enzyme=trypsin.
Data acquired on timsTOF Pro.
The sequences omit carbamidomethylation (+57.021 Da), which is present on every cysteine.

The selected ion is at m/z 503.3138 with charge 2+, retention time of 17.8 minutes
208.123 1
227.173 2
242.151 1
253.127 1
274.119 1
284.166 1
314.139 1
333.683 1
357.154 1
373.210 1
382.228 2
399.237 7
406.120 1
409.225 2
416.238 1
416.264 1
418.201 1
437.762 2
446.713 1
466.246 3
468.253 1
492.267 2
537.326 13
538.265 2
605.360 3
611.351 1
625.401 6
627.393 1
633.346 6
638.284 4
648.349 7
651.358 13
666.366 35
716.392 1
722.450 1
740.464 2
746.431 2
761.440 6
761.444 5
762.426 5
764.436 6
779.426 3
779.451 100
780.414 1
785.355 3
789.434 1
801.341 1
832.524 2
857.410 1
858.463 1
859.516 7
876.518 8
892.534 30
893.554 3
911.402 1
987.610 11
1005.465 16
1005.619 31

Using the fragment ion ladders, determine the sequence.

A precursor at m/z 503.3138 with charge 2+ means a neutral mass of 1004.613 Da.

y series from the C-terminal end, starting value H2O + H+ (19.018):
y ion 537.326: +518.308 = a gap of unknown composition
y ion 666.366: +129.040 = E
y ion 779.451: +113.085 = L/I
y ion 892.534: +113.083 = L/I
The gap from the last y ion to the whole peptide (MH+) is 113.09, which corresponds to L/I

Here is the b series, read from the N-terminus and starting from a proton (1.007):
b2 227.173: +226.166 = perhaps L/I + L/I
b ion 625.401: +398.228 = a gap of unknown composition
b ion 722.450: +97.049 = P
b ion 859.516: +137.066 = H
Interval from the last b ion to the full peptide (MH+ less H2O): 128.09 = K

Between the cleavages of b 625.401 and y 537.326, by the precursor mass: 156.10 = R

matched_peptide = IIIERPHK; calculated_mass = 1004.613 Da. Telling L from I takes more than these masses.

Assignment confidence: high, 99%
Peak identities: 227.173 = b2; 333.683 = y5++; 399.237 = int(IER); 437.762 = y7-H2O++; 537.326 = y4; 625.401 = b5; 648.349 = y5-H2O; 666.366 = y5; 722.450 = b6; 761.440 = y6-H2O; 762.426 = y6-NH3; 779.451 = y6; 859.516 = b7; 892.534 = y7; 1005.619 = prec